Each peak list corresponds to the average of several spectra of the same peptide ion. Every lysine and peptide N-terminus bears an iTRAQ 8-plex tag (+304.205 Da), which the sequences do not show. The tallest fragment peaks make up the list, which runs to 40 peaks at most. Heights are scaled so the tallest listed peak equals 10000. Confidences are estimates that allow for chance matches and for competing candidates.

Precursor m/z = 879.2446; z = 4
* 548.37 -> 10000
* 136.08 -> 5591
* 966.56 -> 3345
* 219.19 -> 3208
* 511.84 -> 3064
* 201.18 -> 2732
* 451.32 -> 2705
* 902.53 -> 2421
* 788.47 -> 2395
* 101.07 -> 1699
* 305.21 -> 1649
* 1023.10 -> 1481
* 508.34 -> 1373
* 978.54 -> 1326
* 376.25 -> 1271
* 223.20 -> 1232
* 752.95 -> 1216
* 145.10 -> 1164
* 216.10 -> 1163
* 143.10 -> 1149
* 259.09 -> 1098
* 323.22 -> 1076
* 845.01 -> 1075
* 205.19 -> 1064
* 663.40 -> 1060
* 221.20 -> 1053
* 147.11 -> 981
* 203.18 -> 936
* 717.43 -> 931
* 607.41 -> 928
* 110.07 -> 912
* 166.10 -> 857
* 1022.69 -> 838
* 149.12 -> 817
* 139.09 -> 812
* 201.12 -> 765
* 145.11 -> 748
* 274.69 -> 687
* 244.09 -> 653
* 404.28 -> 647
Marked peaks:
| m/z | ion |
|---|---|
| 451.32 | y1 +K |
| 548.37 | y2 +P |
| 274.69 | y2^2 |
| 663.40 | y3 +D |
| 978.54 | y6 +SN(deam)L |
| 376.25 | b1 +A |
| 1022.69 | b4 +TLK |
| 511.84 | b4^2 |
| 717.43 | b8^2 |
| 752.95 | b9^2 +A |
| 788.47 | b10^2 +A |
| 845.01 | b11^2 +L |
| 902.53 | b12^2 +D |
| 966.56 | b13^2 +Q |
| 1023.10 | b14^2 +L |
| 201.12 | int(LS) |
| 216.10 | int(SQ) |
| 244.09 | int(DQ) |
| 101.07 | imm Q |
| 136.08 | imm Y |
| 305.21 | intact tag |
Suggested sequence: ATLKPEGQAALDQLYSQLSN(deam)LDPK
P(correct): 0.99
Molecular formula: C135[13C]21H257N38[15N]3O49
Protein: Outer membrane protein A (ompA, P0A910)
Location: 228-251
Species: Escherichia coli

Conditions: Sample from Escherichia coli. Frag. method: HCD.